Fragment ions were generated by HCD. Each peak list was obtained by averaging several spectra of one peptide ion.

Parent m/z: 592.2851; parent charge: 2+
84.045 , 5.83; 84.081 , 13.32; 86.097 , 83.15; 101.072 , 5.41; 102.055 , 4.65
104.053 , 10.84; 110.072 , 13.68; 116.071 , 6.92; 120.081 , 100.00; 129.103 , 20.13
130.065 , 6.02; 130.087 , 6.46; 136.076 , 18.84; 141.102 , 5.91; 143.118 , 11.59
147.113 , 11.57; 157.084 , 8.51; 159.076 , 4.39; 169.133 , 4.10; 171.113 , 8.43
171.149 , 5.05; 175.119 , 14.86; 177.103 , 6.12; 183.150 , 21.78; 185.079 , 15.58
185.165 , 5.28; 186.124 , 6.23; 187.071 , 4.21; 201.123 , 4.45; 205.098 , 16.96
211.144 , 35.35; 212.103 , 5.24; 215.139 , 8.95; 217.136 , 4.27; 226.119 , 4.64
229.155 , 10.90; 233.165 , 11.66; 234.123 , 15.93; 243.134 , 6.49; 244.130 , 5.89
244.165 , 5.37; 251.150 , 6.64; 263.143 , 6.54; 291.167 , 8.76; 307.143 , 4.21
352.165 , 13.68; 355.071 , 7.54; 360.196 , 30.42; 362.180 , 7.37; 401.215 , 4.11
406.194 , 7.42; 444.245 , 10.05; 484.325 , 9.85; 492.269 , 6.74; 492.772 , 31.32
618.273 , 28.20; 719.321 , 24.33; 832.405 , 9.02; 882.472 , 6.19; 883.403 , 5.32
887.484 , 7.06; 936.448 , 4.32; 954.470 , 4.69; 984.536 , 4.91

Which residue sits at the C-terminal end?
That is lysine (K).

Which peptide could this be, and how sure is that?
FGFITPDDGSK
Confidence: very high
Could also be: nothing close

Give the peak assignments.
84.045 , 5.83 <?>; 84.081 , 13.32 <immonium K-NH3>; 86.097 , 83.15 <immonium L/I>; 101.072 , 5.41 <?>; 102.055 , 4.65 <?>
104.053 , 10.84 <?>; 110.072 , 13.68 <?>; 116.071 , 6.92 <?>; 120.081 , 100.00 <immonium F>; 129.103 , 20.13 <y_1-H2O>
130.065 , 6.02 <?>; 130.087 , 6.46 <y_1-NH3>; 136.076 , 18.84 <?>; 141.102 , 5.91 <?>; 143.118 , 11.59 <?>
147.113 , 11.57 <y_1>; 157.084 , 8.51 <?>; 159.076 , 4.39 <?>; 169.133 , 4.10 <?>; 171.113 , 8.43 <?>
171.149 , 5.05 <?>; 175.119 , 14.86 <?>; 177.103 , 6.12 <a_2>; 183.150 , 21.78 <?>; 185.079 , 15.58 <?>
185.165 , 5.28 <?>; 186.124 , 6.23 <?>; 187.071 , 4.21 <?>; 201.123 , 4.45 <?>; 205.098 , 16.96 <b_2>
211.144 , 35.35 <?>; 212.103 , 5.24 <?>; 215.139 , 8.95 <?>; 217.136 , 4.27 <?>; 226.119 , 4.64 <?>
229.155 , 10.90 <?>; 233.165 , 11.66 <?>; 234.123 , 15.93 <?>; 243.134 , 6.49 <?>; 244.130 , 5.89 <?>
244.165 , 5.37 <?>; 251.150 , 6.64 <?>; 263.143 , 6.54 <?>; 291.167 , 8.76 <y_3>; 307.143 , 4.21 <?>
352.165 , 13.68 <b_3>; 355.071 , 7.54 <?>; 360.196 , 30.42 <?>; 362.180 , 7.37 <?>; 401.215 , 4.11 <?>
406.194 , 7.42 <y_4>; 444.245 , 10.05 <?>; 484.325 , 9.85 <?>; 492.269 , 6.74 <?>; 492.772 , 31.32 <?>
618.273 , 28.20 <y_6>; 719.321 , 24.33 <y_7>; 832.405 , 9.02 <y_8>; 882.472 , 6.19 <?>; 883.403 , 5.32 <?>
887.484 , 7.06 <?>; 936.448 , 4.32 <?>; 954.470 , 4.69 <?>; 984.536 , 4.91 <?>

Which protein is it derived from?
Cold shock protein CspA (cspA, P0A9X9), residues 18 to 28 (not unique: other genes encoding it, 1).